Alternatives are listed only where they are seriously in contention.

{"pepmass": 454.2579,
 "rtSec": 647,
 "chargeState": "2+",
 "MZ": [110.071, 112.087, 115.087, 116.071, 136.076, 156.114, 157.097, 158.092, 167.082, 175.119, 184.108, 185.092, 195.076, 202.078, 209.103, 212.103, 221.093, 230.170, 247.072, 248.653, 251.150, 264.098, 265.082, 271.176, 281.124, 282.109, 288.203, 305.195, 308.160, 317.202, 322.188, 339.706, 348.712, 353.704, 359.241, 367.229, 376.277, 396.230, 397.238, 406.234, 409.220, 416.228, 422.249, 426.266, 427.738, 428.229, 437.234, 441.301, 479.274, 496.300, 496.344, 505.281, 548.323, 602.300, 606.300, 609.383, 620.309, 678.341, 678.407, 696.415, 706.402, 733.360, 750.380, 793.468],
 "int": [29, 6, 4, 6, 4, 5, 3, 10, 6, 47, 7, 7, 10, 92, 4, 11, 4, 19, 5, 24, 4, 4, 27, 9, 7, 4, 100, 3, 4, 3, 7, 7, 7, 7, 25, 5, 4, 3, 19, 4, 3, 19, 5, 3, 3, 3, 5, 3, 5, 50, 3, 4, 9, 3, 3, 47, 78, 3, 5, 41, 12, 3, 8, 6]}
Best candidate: NPSLHAIR (very high)
Monoisotopic mass: 906.5035 Da
Explained intensity: 59%
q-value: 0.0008
Protein: Insulinase family protein (EU348_21315, A0A411DTD9)
Residues: 261-268
Observed mass: 906.501 Da
Order taken from the database: none
Peak labels: 288.203 y(2) | 496.300 y(4) | 609.383 y(5) | 175.119 y(1) | 696.415 y(6) | 110.071 imm. H | 359.241 y(3) | 248.653 y(4)²⁺ | 397.238 y(7)²⁺ | 212.103 b(2) | 195.076 b(2)-NH3 | 158.092 y(1)-NH3 | 271.176 y(2)-NH3 | 281.124 b(3)-H2O | 322.188 internal-LHA | 348.712 y(6)²⁺ | 339.706 y(6)-H2O²⁺ | 185.092 internal-PS | 184.108 a(2) | 112.087 imm. R-NH3 | 793.468 y(7) | 167.082 internal-PS-H2O | 479.274 y(4)-NH3 | 678.407 y(6)-H2O | 282.109 b(3)-NH3 | 209.103 internal-HA | 251.150 internal-LH | 409.220 internal-SLHA | 602.300 b(6)-H2O | 157.097 internal-PS-CO | 305.195 y(5)²⁺

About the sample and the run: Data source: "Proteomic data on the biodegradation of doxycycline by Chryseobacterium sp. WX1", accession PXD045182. Material from Chryseobacterium sp. P567 was analysed. Protein cleavage by trypsin. Data were collected with HCD fragmentation on Orbitrap Exploris 480.